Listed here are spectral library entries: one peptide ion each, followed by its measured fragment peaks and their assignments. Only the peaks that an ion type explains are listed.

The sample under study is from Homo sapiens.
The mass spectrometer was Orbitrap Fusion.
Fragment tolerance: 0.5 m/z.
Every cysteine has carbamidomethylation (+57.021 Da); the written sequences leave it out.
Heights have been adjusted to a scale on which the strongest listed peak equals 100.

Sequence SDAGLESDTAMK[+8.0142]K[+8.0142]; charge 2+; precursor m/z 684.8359
(137.1, 83) [y1-H2O+], (155.0, 40) [y1+], (175.0, 38) [a2+], (203.0, 80) [b2+], (291.2, 40) [y2+],
(331.1, 54) [b4+], (676.0, 51) [prec-H2O++], (709.3, 41) [y6+], (796.4, 87) [y7+], (925.4, 100) [y8+],
(926.3, 41) [y8+ isotope], (1095.5, 63) [y10+]
Posterior probability: 0.99

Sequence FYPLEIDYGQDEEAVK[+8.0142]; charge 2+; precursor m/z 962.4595
(155.1, 38) [y1+], (254.2, 23) [y2+], (283.2, 80) [a2+], (311.2, 42) [b2+], (325.3, 25) [y3+],
(454.3, 30) [y4+], (503.2, 16) [b4-H2O+], (583.3, 30) [y5+], (632.4, 18) [b5-H2O+], (698.3, 21) [y6+],
(807.5, 38) [y14++], (883.4, 73) [y8+], (884.4, 31) [y8+ isotope], (953.7, 15) [prec-H2O++], (1046.4, 92) [y9+],
(1047.5, 64) [y9+ isotope], (1161.5, 100) [y10+], (1162.5, 75) [y10+ isotope], (1274.5, 66) [y11+], (1275.5, 57) [y11+ isotope],
(1403.5, 56) [y12+], (1404.6, 61) [y12+ isotope], (1516.6, 25) [y13+], (1517.6, 21) [y13+ isotope], (1613.6, 30) [y14+],
(1614.6, 32) [y14+ isotope]
Posterior probability: 0.99

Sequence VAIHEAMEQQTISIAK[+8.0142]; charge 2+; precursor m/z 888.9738
(155.1, 51) [y1+], (171.1, 30) [b2+], (226.2, 84) [y2+], (284.2, 22) [b3+], (339.3, 36) [y3+],
(393.3, 46) [a4+], (421.3, 57) [b4+], (422.2, 17) [b4+ isotope], (426.3, 88) [y4+], (427.3, 28) [y4+ isotope],
(505.4, 18) [b9++], (522.3, 32) [a5+ or y5-NH3+], (539.4, 21) [y5+], (550.3, 62) [b5+], (551.3, 20) [b5+ isotope],
(569.4, 22) [b10++], (621.4, 50) [b6+], (622.3, 27) [b6+ isotope], (640.4, 30) [y6+], (738.6, 17) [y13-H2O++],
(747.6, 100) [y13++], (752.4, 39) [b7+], (768.5, 18) [y7+], (896.5, 26) [y8+], (1009.5, 34) [b9+],
(1010.5, 25) [b9+ isotope], (1025.6, 30) [y9+], (1026.5, 21) [y9+ isotope], (1137.6, 41) [b10+], (1156.6, 42) [y10+],
(1157.6, 24) [y10+ isotope], (1220.6, 28) [b11-H2O+], (1221.6, 25) [b11-H2O+ isotope], (1227.7, 91) [y11+], (1228.7, 86) [y11+ isotope],
(1238.6, 25) [b11+], (1239.7, 18) [b11+ isotope], (1356.6, 77) [y12+], (1357.7, 72) [y12+ isotope], (1421.6, 17) [b13-NH3+],
(1493.7, 23) [y13+]
Posterior probability: 0.99

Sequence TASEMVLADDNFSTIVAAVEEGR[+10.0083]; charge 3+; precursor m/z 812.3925
(173.0, 15) [b2+], (185.1, 60) [y1+], (242.1, 31) [y2+], (371.2, 32) [y3+], (389.2, 17) [b4+],
(500.2, 31) [y4+], (501.3, 13) [y4+ isotope], (502.2, 21) [b5-H2O+], (520.2, 13) [b5+], (599.2, 36) [y5+],
(600.3, 12) [y5+ isotope], (601.3, 21) [b6-H2O+], (619.3, 21) [b6+], (670.3, 55) [y6+], (671.3, 24) [y6+ isotope],
(732.4, 18) [b7+], (741.3, 93) [y7+], (742.3, 35) [y7+ isotope], (785.4, 12) [b8-H2O+], (840.4, 100) [y8+],
(841.4, 40) [y8+ isotope], (953.5, 57) [y9+], (1054.5, 27) [y10+], (1055.6, 14) [y10+ isotope], (1141.5, 29) [y11+],
(1142.5, 19) [y11+ isotope]
Posterior probability: 0.99